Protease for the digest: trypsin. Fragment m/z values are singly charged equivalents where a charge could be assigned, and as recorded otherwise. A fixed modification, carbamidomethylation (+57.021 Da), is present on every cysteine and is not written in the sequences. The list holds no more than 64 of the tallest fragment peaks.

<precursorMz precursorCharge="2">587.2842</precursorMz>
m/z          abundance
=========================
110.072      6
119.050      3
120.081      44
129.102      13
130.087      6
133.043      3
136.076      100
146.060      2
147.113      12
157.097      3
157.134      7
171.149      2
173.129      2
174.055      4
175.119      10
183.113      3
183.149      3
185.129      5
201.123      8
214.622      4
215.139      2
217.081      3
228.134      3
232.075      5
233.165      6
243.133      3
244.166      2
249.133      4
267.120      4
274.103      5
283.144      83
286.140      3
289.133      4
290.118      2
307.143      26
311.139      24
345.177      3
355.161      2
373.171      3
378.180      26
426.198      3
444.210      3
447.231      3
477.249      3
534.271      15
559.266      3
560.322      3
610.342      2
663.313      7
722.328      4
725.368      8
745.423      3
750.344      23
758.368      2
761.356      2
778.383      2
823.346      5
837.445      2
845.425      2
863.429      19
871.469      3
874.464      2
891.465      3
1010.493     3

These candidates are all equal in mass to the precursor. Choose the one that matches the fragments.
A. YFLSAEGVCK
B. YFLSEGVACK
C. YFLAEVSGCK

B, namely YFLSEGVACK. The number of matched b and y ions is 7 for A, 10 for B and 6 for C.

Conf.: 99%
Fragment ions: [(147.11, "y1"), (307.14, "y2"), (378.18, "y3"), (477.25, "y4"), (534.27, "y5"), (663.31, "y6"), (750.34, "y7"), (863.43, "y8"), (1010.49, "y9"), (311.14, "b2"), (129.10, "y1-H2O"), (130.09, "y1-NH3"), (289.13, "y2-H2O"), (290.12, "y2-NH3"), (845.43, "y8-H2O"), (778.38, "b7-H2O"), (283.14, "a2"), (157.10, "int. GV"), (173.13, "int. LS-CO"), (183.11, "int. LS-H2O"), (201.12, "int. LS"), (217.08, "int. SE"), (228.13, "int. GVA"), (232.08, "int. AC"), (274.10, "int. SEG"), (286.14, "int. EGV"), (373.17, "int. SEGV"), (120.08, "F immonium"), (133.04, "C(cam) immonium"), (136.08, "Y immonium")]